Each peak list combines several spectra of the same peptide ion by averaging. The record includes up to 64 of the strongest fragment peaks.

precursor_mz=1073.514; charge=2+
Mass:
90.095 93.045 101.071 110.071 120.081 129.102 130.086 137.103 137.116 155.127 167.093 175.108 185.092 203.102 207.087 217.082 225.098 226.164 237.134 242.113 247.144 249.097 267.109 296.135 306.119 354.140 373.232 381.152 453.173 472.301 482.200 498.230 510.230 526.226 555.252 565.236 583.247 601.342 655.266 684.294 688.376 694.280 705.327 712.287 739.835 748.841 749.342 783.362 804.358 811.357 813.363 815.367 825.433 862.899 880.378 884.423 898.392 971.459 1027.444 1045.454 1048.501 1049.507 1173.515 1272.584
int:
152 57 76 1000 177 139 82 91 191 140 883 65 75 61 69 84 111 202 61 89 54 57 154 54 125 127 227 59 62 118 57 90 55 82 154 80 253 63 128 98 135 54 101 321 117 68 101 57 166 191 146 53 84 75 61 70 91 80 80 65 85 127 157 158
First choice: TTGEH[Carbamidomethyl]EVSFQVHSE[Carbamidomethyl]VFAK, probability 0.55; TTGE[Carbamidomethyl]HEVSFQVHSE[Carbamidomethyl]VFAK, probability 0.15; TTGEH[Carbamidomethyl]EVSFQVHSEVFAK[Carbamidomethyl], probability 0.10; TTGEH[Carbamidomethyl]EVSFQVH[Carbamidomethyl]SEVFAK, probability 0.10
Same sequence; the site is what is uncertain.
Species: Escherichia coli
Matched peaks (best match):
101.071	Imm-Q
110.071	Imm-H
120.081	Imm-F
129.102	y1-H2O
130.086	y1-NH3
175.108	a2
185.092	b2-H2O
203.102	b2
242.113	b3-H2O
381.152	GEH[Carbamidomethyl] internal
453.173	EH[Carbamidomethyl]E internal
482.200	TGEH[Carbamidomethyl] internal
510.230	H[Carbamidomethyl]EVS internal
555.252	a5
565.236	b5-H2O
583.247	b5
684.294	a6
694.280	b6-H2O
705.327	b12^2
712.287	b6
739.835	b13-H2O^2
748.841	b13^2
749.342	b13^2 M+1
783.362	a7
811.357	b7
880.378	b8-H2O
898.392	b8
1027.444	b9-H2O
1045.454	b9
1173.515	b10
1272.584	b11

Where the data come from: The biological material was derived from Escherichia coli. Peptides were fragmented with HCD.